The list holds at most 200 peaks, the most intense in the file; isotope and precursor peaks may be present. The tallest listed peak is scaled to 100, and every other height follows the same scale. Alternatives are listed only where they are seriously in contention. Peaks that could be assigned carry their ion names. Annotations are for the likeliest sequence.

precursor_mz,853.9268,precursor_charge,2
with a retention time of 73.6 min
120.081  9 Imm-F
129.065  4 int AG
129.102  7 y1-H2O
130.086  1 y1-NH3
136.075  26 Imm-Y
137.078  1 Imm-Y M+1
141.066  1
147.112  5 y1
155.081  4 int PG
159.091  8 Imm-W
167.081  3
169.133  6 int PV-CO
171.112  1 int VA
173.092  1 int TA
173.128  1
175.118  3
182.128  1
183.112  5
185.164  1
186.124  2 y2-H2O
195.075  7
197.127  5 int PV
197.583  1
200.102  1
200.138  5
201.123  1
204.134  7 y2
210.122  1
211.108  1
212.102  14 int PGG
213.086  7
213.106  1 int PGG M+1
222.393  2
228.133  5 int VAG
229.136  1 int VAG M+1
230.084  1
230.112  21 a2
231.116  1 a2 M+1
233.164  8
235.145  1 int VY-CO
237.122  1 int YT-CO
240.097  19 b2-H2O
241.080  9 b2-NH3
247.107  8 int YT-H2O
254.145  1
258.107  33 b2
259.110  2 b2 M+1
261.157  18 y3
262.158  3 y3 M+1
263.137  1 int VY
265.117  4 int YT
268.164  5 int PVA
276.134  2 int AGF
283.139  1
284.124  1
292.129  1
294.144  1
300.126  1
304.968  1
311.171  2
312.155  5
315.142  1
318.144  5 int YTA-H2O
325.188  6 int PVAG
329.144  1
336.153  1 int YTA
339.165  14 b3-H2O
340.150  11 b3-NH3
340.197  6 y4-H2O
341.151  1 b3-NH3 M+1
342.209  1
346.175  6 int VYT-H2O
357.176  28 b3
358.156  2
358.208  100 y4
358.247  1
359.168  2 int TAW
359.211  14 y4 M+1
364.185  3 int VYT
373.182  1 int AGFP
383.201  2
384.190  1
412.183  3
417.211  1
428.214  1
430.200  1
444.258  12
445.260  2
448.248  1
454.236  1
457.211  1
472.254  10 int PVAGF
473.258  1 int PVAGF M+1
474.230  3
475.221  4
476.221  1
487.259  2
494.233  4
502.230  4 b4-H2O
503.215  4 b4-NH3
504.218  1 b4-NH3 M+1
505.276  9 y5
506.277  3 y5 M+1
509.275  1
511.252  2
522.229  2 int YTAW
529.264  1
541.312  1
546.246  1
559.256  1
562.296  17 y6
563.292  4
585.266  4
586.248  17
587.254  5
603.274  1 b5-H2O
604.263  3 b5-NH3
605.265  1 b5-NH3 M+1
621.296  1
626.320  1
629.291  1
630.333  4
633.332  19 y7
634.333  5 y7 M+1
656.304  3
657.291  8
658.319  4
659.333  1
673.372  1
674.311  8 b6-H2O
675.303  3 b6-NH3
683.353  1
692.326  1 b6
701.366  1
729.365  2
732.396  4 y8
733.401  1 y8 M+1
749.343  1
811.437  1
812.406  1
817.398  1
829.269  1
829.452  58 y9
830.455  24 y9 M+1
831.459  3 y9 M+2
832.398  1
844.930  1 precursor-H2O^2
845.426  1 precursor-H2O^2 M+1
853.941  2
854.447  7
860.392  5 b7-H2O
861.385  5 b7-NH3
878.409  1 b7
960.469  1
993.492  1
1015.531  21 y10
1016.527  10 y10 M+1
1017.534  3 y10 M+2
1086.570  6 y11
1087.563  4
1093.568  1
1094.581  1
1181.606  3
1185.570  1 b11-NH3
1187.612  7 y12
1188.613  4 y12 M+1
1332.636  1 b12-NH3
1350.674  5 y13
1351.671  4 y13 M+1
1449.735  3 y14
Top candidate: QEVYTAWPVAGFPGGK - 99%
PTMs: none
Precursor error: -4.3 ppm
Bond coverage: 14 of 15
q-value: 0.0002
Taxon: Mus musculus
Residues whose order the peaks leave open: Q1-E2

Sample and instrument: The sample derives from Mus musculus. Sample details: material: male germ cells; fraction: fraction 4. The enzyme used for digestion was trypsin. MS2 spectra: HCD, acquired on Q Exactive HF.